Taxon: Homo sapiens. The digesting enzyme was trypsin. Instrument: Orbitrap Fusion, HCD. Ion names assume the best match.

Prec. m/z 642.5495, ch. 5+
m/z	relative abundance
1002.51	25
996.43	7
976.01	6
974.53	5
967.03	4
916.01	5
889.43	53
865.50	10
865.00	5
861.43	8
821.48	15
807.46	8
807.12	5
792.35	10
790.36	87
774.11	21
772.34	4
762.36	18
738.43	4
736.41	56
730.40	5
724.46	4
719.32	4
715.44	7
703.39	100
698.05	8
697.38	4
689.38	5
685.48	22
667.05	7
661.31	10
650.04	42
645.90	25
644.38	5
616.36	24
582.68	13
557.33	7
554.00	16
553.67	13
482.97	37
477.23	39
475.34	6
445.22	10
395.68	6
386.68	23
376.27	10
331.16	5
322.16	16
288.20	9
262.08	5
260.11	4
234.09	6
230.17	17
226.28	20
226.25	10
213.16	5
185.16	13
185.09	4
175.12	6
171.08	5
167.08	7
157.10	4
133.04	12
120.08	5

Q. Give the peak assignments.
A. {"133.04": "imm(C(cam))", "157.10": "internal PS-CO", "167.08": "internal PS-H2O", "185.09": "internal PS", "185.16": "internal VL-CO", "213.16": "internal VL", "230.17": "whole tag", "234.09": "internal C[Carbamidomethyl]T-CO", "260.11": "internal VC[Carbamidomethyl]", "262.08": "internal C[Carbamidomethyl]T", "376.27": "y1", "475.34": "y2", "477.23": "b2", "482.97": "y11+++", "553.67": "y13+++", "554.00": "y13+++ iso1", "582.68": "y14+++", "616.36": "y15+++", "645.90": "y10++", "650.04": "y16+++", "661.31": "b4", "685.48": "y4", "703.39": "y17+++", "715.44": "y11-NH3++", "736.41": "y18+++", "772.34": "b5-H2O", "774.11": "y19+++", "790.36": "b5", "807.12": "y20+++", "807.46": "y20+++ iso1", "821.48": "y13-NH3++", "861.43": "a6", "865.00": "y14-NH3++", "865.50": "y14-NH3++ iso1", "889.43": "b6", "1002.51": "b7"}

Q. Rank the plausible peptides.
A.
1. [TMT6plex]-SC[Carbamidomethyl]PSEVLVC[Carbamidomethyl]TTSPDRPGPPTRPLVK[TMT6plex]	99%

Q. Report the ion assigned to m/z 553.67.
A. The peak at m/z 553.67 is assigned to y13+++, which represents the last 13 residues (PDRPGPPTRPLVK), charge 3+.

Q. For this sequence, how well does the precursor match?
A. We calculate m/z 642.5503, so the error is -1.2 ppm.

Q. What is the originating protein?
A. Fibronectin type III domain-containing protein 3B (FNDC3B, Q53EP0), residues 557 to 581.

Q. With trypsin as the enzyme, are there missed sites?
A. Missed sites: 0.